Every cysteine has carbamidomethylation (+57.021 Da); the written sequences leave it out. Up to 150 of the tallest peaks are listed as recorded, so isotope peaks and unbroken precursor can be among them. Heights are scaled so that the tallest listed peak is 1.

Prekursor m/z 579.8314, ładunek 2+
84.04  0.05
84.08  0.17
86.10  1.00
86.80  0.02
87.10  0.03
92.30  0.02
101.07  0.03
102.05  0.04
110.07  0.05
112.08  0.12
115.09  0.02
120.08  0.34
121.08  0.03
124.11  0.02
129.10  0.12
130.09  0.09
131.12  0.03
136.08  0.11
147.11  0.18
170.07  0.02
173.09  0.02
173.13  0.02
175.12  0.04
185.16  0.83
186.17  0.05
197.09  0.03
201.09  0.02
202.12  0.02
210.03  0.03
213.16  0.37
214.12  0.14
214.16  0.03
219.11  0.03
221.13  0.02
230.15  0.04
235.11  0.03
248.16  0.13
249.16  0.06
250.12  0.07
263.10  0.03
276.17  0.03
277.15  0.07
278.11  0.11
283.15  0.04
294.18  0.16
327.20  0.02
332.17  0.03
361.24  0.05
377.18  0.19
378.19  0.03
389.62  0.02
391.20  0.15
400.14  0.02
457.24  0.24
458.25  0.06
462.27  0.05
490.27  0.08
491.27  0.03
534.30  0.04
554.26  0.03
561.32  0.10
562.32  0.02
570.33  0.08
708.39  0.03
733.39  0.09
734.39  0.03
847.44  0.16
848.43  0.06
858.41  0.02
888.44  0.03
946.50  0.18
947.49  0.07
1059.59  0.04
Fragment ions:
  147.11 y1 +K
  294.18 y2 +F
  457.24 y3 +Y
  570.33 y4 +I
  733.39 y5 +Y
  847.44 y6 +N
  946.50 y7 +V
  1059.59 y8 +L
  213.16 b2 +VL
  129.10 y1-H2O
  130.09 y1-NH3
  276.17 y2-H2O
  277.15 y2-NH3
  185.16 a2
  214.12 internal VN
  250.12 internal NY-CO
  278.11 internal NY
  327.20 internal LVN
  377.18 internal VNY
  391.20 internal NYI
  554.26 internal NYIY
  84.08 imm K-NH3
  86.10 imm L/I
  120.08 imm F
  136.08 imm Y
  87.10 imm L/I iso1
  121.08 imm F iso1
  186.17 a2 iso1
  214.16 b2 iso1
  378.19 internal VNY iso1
  458.25 y3 iso1
  734.39 y5 iso1
Possible sequences:
1. VLVNYIYFK (0.99)
Modifications: none; Precursor mass error: -0.2 ppm; Matched intensity: 76%; Backbone bonds with an ion: 8 of 8; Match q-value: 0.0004; Observed mass: 1157.648 Da; Order not shown by the fragments: none

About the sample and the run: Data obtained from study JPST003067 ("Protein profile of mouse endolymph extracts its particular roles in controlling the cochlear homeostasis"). Sample origin: Mus musculus. Recorded for this sample: strain: C57BL/6J. Digestion enzyme: trypsin. Instrument of acquisition: Q Exactive.